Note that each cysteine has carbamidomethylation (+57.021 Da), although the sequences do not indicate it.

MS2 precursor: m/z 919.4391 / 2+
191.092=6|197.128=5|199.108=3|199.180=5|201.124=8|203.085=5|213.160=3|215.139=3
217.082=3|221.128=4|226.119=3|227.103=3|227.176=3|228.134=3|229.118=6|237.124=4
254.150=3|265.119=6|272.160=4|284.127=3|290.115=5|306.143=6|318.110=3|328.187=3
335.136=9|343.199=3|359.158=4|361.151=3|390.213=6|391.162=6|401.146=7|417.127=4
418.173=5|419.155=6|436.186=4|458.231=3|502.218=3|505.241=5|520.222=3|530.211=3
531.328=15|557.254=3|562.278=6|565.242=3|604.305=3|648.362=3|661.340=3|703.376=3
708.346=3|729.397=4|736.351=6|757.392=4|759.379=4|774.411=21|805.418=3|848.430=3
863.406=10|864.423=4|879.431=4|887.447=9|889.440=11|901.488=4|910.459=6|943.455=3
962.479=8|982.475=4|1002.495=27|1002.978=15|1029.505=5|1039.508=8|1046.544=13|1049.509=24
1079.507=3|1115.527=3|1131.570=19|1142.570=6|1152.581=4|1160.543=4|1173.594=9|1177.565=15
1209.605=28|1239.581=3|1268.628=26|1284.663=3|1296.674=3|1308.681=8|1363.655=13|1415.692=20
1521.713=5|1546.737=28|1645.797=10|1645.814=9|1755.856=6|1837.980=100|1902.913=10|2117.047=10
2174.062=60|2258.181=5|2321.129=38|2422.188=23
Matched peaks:
390.213	y3 +TNR
505.241	y4 +D
604.305	y5 +V
703.376	y6 +V
863.406	y7 +C
962.479	y8 +V
1049.509	y9 +S
1177.565	y10 +Q
1363.655	y11 +W
1521.713	y13 +GT
203.085	b2 +MA
1160.543	y10-NH3
Match: MALGTWQSVCVVDTNR at M+1, 0.90
Modified residues: only the fixed ones
Bond coverage: 11 of 15
Order not shown by the fragments: M1-A2, G4-T5, T14-R16

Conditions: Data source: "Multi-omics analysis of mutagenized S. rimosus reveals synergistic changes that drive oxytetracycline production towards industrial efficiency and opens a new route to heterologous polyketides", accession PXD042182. The specimen is from Streptomyces rimosus subsp. rimosus. Sample conditions: material: cells. Proteolytic enzyme: trypsin. Mass spectrometer: Q Exactive HF. Fragments with a clear isotope pattern were recalculated as singly charged ions.